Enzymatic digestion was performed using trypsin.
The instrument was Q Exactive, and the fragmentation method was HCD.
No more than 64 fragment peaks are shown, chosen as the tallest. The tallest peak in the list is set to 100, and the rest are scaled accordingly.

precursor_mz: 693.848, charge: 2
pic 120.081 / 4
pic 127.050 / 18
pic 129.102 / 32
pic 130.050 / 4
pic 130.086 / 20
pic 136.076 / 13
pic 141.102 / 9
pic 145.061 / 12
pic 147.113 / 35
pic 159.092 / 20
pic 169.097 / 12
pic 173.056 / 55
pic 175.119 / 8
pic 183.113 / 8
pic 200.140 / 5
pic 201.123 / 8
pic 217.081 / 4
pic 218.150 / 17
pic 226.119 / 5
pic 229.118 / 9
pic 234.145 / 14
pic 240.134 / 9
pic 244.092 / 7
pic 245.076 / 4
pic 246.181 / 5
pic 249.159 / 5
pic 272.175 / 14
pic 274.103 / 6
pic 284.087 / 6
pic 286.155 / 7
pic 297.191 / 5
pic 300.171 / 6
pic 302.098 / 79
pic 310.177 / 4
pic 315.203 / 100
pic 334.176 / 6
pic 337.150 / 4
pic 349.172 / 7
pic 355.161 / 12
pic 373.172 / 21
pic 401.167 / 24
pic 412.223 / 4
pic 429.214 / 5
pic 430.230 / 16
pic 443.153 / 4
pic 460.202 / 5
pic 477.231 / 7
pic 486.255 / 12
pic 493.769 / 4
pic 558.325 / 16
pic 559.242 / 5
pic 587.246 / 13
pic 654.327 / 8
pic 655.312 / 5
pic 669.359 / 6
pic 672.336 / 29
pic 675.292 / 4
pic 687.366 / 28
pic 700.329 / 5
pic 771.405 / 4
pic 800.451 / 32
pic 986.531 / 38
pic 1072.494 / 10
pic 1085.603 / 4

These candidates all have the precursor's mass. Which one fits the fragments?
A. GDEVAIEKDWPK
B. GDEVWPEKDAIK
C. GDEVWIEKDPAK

Best fit: C

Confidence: secure
Annotated peaks: y1-H2O (129.10), y1-NH3 (130.09), int. PA-CO (141.10), a2 (145.06), y1 (147.11), immonium W (159.09), int. PA (169.10), b2 (173.06), y2-H2O (200.14), y2-NH3 (201.12), int. DE-CO (217.08), y2 (218.15), int. EV (229.12), int. DE (245.08), int. WI-CO (272.18), a3 (274.10), b3-H2O (284.09), int. VW (286.16), y3-H2O (297.19), int. WI (300.17), b3 (302.10), y3 (315.20), a4 (373.17), b4 (401.17), y4-H2O (412.22), int. WIE (429.21), y4 (430.23), int. IEKD (486.26), y8 2+ (493.77), y5 (558.33), b5 (587.25), y6-H2O (669.36), a6 (672.34), y6 (687.37), b6 (700.33), y7 (800.45), y8 (986.53), b9 (1072.49), y9 (1085.60)